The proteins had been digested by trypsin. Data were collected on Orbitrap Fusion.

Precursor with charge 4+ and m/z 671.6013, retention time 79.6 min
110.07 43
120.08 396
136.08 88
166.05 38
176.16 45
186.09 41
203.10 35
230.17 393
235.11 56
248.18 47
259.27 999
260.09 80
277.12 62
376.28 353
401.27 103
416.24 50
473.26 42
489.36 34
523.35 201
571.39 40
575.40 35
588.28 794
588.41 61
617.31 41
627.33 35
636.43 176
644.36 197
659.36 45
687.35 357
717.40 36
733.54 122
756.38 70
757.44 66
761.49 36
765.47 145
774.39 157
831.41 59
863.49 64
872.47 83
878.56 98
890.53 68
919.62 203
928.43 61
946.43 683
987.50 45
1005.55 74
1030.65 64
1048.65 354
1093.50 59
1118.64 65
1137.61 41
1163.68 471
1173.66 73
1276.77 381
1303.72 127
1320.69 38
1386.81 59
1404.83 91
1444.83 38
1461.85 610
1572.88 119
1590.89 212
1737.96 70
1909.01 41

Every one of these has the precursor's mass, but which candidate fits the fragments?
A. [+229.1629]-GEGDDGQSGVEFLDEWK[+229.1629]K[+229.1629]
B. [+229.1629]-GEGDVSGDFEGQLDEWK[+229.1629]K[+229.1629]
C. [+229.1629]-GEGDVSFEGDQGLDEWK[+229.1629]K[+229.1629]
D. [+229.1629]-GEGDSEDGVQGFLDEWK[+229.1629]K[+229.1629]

Choose B, [+229.1629]-GEGDVSGDFEGQLDEWK[+229.1629]K[+229.1629].

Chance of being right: 0.99
What each peak is: 588.28 b4; 946.43 b8; 1461.85 y8; 1163.68 y5; 120.08 immonium F; 230.17 intact tag; 1276.77 y6; 687.35 b5; 1048.65 y4; 376.28 y1; 1590.89 y9; 919.62 y3; 774.39 b6; 733.54 y2; 1572.88 y9-H2O; 1404.83 y7; 260.09 int. SGD; 756.38 b6-H2O; 1737.96 y10; 1030.65 y4-H2O; 277.12 int. FE; 928.43 b8-H2O; 1093.50 b9; 831.41 b7; 416.24 b2; 659.36 a5; 473.26 b3; 186.09 int. GQ; 1444.83 y8-NH3